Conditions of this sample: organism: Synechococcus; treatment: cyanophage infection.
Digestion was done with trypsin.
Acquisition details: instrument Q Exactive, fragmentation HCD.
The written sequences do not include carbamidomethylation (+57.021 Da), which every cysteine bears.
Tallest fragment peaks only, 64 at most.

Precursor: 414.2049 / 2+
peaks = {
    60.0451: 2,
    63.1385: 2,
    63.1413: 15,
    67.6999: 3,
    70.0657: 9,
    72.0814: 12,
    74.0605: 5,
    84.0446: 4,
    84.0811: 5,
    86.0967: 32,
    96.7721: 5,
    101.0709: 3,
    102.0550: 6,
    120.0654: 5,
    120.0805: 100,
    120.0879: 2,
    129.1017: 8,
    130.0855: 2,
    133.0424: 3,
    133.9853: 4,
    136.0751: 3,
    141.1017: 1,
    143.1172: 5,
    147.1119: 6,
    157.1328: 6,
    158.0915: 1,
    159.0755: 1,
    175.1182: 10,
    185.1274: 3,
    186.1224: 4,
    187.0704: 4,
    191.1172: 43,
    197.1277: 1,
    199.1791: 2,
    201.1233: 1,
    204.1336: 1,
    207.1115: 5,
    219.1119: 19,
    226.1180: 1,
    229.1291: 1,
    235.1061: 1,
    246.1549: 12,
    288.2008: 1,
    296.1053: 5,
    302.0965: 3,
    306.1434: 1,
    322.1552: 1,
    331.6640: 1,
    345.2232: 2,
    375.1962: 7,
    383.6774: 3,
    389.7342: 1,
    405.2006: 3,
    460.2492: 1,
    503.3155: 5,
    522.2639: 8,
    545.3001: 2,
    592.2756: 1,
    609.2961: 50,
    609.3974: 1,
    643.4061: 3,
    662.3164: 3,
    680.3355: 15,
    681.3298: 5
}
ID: FASFEAR, probability 99%
Theoretical neutral mass: 826.3974 Da
Error: -2.5 ppm
Explained intensity: 61%
Measured neutral mass: 826.395 Da
Peak assignments: 175.1182 (y_1), 246.1549 (y_2), 375.1962 (y_3), 522.2639 (y_4), 609.2961 (y_5), 680.3355 (y_6), 219.1119 (b_2), 306.1434 (b_3), 158.0915 (y_1-NH3), 229.1291 (y_2-NH3), 592.2756 (y_5-NH3), 662.3164 (y_6-H2O), 331.6640 (y_6-H2O(2+)), 191.1172 (a_2), 405.2006 (p-H2O(2+)), 159.0755 (internal AS), 207.1115 (internal SF-CO), 235.1061 (internal SF), 60.0451 (S immonium), 84.0446 (E-H2O immonium), 102.0550 (E immonium), 120.0805 (F immonium)